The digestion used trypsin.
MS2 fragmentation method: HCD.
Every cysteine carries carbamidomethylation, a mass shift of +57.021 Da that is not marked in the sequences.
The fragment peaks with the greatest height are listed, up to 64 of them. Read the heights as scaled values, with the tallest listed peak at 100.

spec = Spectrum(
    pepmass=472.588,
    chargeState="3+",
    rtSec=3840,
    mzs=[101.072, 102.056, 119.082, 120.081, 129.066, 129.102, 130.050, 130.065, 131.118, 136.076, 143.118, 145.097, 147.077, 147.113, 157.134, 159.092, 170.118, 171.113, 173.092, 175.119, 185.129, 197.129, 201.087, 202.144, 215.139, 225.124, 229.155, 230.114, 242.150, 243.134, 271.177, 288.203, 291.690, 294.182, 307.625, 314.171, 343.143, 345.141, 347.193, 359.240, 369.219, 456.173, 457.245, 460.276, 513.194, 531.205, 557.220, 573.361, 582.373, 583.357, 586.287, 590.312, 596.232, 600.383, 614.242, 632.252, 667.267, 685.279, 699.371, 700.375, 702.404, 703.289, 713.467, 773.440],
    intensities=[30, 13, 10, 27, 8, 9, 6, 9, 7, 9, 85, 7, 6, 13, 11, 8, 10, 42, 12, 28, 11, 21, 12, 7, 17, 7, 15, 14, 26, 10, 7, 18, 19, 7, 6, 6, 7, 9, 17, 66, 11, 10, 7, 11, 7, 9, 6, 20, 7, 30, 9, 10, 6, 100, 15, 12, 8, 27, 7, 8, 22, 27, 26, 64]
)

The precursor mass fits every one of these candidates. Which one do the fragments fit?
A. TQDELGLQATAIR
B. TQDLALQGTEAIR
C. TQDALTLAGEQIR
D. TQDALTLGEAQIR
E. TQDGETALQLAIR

TQDGETALQLAIR, labeled E. A count of matched b and y ions gives 5 for A, 5 for B, 4 for C, 4 for D and 10 for E.

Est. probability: 0.99
Peak labels: 101.072: immonium Q, 102.056: immonium E, 175.119: y1, 230.114: b2, 271.177: y2-NH3, 288.203: y2, 345.141: b3, 359.240: y3, 513.194: b5-H2O, 531.205: b5, 583.357: y5-NH3, 600.383: y5, 614.242: b6-H2O, 632.252: b6, 685.279: b7-H2O, 703.289: b7, 713.467: y6